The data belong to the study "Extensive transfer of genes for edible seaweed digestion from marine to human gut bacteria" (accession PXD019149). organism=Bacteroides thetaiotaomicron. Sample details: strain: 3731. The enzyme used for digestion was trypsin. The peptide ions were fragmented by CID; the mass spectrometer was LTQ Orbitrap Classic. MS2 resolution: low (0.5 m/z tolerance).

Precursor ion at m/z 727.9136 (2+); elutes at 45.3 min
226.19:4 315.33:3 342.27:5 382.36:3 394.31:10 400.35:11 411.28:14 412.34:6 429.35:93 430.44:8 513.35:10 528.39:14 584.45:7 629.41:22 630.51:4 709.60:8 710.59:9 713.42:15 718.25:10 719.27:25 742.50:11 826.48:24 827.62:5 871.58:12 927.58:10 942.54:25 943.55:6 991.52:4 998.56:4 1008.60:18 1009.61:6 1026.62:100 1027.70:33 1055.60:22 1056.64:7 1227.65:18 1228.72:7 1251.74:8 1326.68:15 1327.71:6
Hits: {"KVGDIAEITVPQGK": "secure"}
Modifications: none; Elemental formula: C64H111N17O21; Calculated mass: 1453.8140 Da; Bond coverage: 10 of 13; Observed mass: 1453.813 Da; Stretches of unproven order: G3-D4, P11-Q12, G13-K14
Annotated peaks: y3-NH3 = 315.33; b4-H2O = 382.36; b4 = 400.35; y4-H2O = 411.28; y4 = 429.35; y4 isotope = 430.44; b5 = 513.35; y5 = 528.39; b6 = 584.45; y6 = 629.41; y6 isotope = 630.51; b7 = 713.42; prec-H2O^2 = 719.27; y7 = 742.50; b8 = 826.48; b8 isotope = 827.62; y8 = 871.58; b9 = 927.58; y9 = 942.54; y9 isotope = 943.55; a10 = 998.56; b10-H2O = 1008.60; b10 = 1026.62; b10 isotope = 1027.70; y10 = 1055.60; y10 isotope = 1056.64; y12 = 1227.65; y12 isotope = 1228.72; b12 = 1251.74; y13 = 1326.68; y13 isotope = 1327.71